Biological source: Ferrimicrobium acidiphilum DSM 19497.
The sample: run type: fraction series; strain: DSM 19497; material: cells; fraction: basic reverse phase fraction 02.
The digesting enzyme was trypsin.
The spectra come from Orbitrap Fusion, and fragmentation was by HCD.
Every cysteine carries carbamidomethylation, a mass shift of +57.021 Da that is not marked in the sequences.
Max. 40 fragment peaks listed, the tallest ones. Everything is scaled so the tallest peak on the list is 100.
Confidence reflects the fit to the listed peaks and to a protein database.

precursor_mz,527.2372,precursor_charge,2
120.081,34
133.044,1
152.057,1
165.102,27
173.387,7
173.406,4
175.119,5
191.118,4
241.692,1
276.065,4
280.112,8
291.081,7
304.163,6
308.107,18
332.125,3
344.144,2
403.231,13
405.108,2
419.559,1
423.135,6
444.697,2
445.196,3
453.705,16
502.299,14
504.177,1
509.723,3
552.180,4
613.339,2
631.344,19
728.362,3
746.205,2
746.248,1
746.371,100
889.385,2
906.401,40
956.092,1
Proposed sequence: FCDEVVER
Chance of being right: 99%
Calculated monoisotopic mass: 1052.4597 Da | Protein: Phenylalanine--tRNA ligase alpha subunit (pheS, A0A0D8FTR1) | Taxon: Ferrimicrobium acidiphilum | Measured neutral mass: 1052.460 Da
Marked peaks: 746.371 y6, 906.401 y7, 120.081 imm(F), 631.344 y5, 308.107 b2, 453.705 y7²⁺, 502.299 y4, 403.231 y3, 280.112 a2, 304.163 y2, 423.135 b3, 175.119 y1, 552.180 b4, 276.065 internal-CD, 728.362 y6-H2O, 445.196 y7-NH3²⁺, 405.108 internal-CDE, 444.697 y7-H2O²⁺, 344.144 internal-DEV, 504.177 internal-CDEV, 133.044 imm(C(cam))